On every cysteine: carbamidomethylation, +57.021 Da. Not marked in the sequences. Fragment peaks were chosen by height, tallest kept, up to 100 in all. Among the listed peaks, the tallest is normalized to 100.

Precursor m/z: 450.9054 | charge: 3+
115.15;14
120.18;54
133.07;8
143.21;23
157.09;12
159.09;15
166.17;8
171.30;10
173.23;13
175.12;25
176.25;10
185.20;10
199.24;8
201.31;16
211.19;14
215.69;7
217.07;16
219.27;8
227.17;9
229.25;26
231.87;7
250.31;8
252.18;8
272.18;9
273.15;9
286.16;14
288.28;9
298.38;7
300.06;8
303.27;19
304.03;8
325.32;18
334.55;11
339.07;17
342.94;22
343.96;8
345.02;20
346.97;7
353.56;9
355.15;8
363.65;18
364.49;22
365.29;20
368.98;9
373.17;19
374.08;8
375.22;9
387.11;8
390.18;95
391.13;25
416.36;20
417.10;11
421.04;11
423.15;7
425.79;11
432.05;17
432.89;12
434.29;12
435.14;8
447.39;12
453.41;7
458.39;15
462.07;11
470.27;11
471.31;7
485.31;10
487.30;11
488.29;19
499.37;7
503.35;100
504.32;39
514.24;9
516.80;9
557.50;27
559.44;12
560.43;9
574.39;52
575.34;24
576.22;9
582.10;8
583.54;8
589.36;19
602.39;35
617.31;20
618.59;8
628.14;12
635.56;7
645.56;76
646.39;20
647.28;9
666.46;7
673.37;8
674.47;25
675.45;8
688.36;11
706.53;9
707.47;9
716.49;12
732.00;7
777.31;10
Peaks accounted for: y1 +R at 175.12 | y2 +Q at 303.27 | y3 +S at 390.18 | y4 +L at 503.35 | y5 +A at 574.39 | y6 +A at 645.56 | y7 +A at 716.49 | b2 +TG at 159.09 | b3 +L at 272.18 | b5 +TD at 488.29 | y2-NH3 at 286.16 | y4-H2O at 485.31 | b4-H2O at 355.15 | b5-H2O at 470.27 | imm F at 120.18 | y3 iso1 at 391.13 | y4 iso1 at 504.32 | y5 iso1 at 575.34 | y6 iso1 at 646.39
Likeliest peptide: TGLTDFAAALSQR
Chance of being right: 0.99
Mods: none | Mass error: +0.3 ppm | Intensity explained: 39% | Backbone bonds with an ion: 10 of 12 | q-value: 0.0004 | Species: Methylorubrum extorquens | Measured neutral mass: 1349.694 Da

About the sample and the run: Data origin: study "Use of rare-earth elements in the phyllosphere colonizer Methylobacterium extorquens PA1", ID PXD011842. Species: Methylorubrum extorquens PA1. The enzyme used for digestion was trypsin. The spectra come from Orbitrap Fusion, and fragmentation was by HCD. Low-resolution MS/MS; allow 0.5 m/z on fragment masses.